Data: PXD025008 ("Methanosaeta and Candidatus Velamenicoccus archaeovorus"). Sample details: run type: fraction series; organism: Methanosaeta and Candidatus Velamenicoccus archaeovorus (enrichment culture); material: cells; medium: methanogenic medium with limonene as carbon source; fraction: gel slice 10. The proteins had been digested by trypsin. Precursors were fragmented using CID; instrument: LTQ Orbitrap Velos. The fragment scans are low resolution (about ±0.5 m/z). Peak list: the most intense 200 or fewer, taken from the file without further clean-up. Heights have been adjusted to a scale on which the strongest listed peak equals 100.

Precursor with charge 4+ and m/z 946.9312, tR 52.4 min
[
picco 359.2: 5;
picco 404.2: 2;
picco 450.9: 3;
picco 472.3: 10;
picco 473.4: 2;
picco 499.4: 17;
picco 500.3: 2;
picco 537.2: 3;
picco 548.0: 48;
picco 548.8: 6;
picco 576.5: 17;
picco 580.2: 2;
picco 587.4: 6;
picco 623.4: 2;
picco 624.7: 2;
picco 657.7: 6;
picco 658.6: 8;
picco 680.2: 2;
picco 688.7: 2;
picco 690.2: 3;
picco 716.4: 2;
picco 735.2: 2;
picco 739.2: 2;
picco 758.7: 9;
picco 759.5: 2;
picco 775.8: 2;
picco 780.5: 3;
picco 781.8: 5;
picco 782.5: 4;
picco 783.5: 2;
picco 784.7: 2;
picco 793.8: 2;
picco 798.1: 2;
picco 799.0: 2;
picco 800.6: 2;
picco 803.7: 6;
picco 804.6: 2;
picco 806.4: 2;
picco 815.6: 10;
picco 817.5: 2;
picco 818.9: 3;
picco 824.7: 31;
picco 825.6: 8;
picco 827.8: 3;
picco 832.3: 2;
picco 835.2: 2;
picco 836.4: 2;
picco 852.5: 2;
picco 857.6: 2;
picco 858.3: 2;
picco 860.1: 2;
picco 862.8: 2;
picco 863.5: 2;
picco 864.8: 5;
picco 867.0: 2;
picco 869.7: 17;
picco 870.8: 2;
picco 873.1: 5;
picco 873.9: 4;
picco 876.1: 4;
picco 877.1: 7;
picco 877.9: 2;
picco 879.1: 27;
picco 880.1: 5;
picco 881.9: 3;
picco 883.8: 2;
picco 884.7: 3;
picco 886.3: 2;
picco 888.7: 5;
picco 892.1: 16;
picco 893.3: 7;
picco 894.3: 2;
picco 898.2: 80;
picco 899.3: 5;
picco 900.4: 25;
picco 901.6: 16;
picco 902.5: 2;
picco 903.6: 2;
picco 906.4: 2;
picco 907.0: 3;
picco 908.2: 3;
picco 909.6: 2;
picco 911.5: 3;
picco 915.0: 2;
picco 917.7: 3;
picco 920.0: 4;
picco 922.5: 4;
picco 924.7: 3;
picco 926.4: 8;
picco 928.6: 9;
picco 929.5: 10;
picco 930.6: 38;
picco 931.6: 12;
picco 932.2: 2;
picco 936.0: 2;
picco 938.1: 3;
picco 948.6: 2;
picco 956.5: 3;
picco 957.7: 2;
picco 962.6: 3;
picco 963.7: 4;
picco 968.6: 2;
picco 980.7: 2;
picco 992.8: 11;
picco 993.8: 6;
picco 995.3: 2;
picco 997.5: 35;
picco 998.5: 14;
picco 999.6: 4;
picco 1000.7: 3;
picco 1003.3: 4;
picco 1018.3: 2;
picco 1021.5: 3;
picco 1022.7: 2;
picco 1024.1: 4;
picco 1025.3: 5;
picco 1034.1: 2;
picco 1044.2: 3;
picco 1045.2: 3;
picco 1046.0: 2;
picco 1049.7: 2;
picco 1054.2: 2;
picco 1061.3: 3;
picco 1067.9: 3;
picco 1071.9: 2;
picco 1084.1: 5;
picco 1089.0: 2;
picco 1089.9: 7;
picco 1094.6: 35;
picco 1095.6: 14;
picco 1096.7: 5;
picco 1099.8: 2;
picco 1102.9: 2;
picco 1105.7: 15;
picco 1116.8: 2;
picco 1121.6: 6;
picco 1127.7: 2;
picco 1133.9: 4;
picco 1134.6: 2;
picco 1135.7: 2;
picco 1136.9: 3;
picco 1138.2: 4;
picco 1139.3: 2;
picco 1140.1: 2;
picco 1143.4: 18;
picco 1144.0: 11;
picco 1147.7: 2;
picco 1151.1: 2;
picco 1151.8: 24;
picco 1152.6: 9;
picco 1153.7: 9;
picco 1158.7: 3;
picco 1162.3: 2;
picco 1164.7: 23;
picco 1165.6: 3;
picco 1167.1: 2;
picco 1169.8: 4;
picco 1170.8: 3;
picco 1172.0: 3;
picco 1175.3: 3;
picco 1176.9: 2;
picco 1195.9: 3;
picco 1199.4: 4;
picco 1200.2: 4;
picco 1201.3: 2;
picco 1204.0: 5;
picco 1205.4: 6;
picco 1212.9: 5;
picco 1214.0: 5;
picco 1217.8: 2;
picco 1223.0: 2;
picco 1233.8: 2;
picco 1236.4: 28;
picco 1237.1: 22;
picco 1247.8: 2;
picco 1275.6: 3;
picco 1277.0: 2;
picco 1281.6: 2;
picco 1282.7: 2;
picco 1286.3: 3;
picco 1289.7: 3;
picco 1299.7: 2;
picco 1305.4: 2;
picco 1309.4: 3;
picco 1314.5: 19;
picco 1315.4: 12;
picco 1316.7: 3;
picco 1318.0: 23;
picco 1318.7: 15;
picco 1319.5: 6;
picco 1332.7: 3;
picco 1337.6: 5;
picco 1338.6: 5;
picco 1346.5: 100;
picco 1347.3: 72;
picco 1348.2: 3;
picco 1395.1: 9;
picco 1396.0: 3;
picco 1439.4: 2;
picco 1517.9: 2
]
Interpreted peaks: 359.2 -> y3 +PSR, 472.3 -> y4 +L, 587.4 -> y5 +D, 716.4 -> y6 +E, 900.4 -> y8 +PS, 997.5 -> y9 +P, 499.4 -> y9++, 1094.6 -> y10 +P, 548.0 -> y10++, 1151.8 -> y11 +G, 576.5 -> y11++, 537.2 -> b4, 1021.5 -> b8, 758.7 -> b13++, 928.6 -> b17++, 992.8 -> b18++ +Q, 1143.4 -> b21++ +GPM(+15.99), 1236.4 -> b23++ +GE, 1318.0 -> b24++ +Y, 879.1 -> b24+++, 1346.5 -> b25++ +G, 1395.1 -> b26++ +P, 824.7 -> b23+++ or y15++, 1314.5 -> y12 or y26++, 473.4 -> y4 M+1, 998.5 -> y9 M+1, 1095.6 -> y10 M+1, 1152.6 -> y11 M+1
Peptide matches:
1. FM(+15.99)ELLEEIHGSGRPGEGQGPM(+15.99)GEYGPPPSEDLPSR (prob. 98%)
Mods: oxidation on M2 and oxidation on M21 | Monoisotopic mass: 3783.7145 Da | Precursor error: -5.0 ppm | Intensity explained: 39% | Observed mass: 3783.696 Da | Residues whose order the peaks leave open: F1-L4, L5-I8, H9-R13, P14-G17, G19-M21, G22-E23, P28-S29, P33-R35